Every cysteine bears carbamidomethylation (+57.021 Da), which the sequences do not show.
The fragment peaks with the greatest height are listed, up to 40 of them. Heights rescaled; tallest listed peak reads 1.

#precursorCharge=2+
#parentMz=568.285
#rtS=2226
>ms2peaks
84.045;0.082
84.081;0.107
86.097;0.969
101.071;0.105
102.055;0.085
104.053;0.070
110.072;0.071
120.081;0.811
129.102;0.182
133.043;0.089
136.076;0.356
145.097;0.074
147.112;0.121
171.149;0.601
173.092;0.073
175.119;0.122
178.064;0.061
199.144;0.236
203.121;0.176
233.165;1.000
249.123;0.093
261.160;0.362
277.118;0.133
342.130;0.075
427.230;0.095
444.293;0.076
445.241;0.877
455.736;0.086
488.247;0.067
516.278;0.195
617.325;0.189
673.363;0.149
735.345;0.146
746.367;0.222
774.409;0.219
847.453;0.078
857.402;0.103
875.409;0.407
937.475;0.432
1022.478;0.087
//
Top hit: LFEETAPGSGK
Assignment confidence: very high, 99%
PTMs: none | Molecular formula: C50H78N12O18 | Monoisotopic mass: 1134.5557 Da | Backbone bonds with an ion: 7 of 10 | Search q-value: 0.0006 | Neutral mass: 1134.555 Da | Peptide ends: one end was not made by the enzyme | Stretches of unproven order: P7-G10
Fragment matches: 233.165: a2; 86.097: imm. L/I; 445.241: y5; 120.081: imm. F; 875.409: y9; 261.160: b2; 746.367: y8; 516.278: y6; 617.325: y7; 129.102: y1-H2O; 277.118: int. FE; 147.112: y1; 84.081: imm. K-NH3; 857.402: y9-H2O; 427.230: y5-H2O; 249.123: int. FE-CO; 1022.478: y10; 102.055: imm. E; 84.045: imm. E-H2O; 145.097: int. TA-CO; 173.092: int. TA

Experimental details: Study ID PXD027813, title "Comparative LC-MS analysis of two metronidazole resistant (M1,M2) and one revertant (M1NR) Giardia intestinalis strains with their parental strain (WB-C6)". Taxon: Giardia lamblia ATCC 50803. Conditions of this sample: material: trophozoite cells; medium: TYI-S-33; strain: WB-C6; genotype: parental, metronidazole sensitive. Protease used: trypsin. The measurements used Q Exactive Plus as the mass spectrometer and HCD for fragmentation.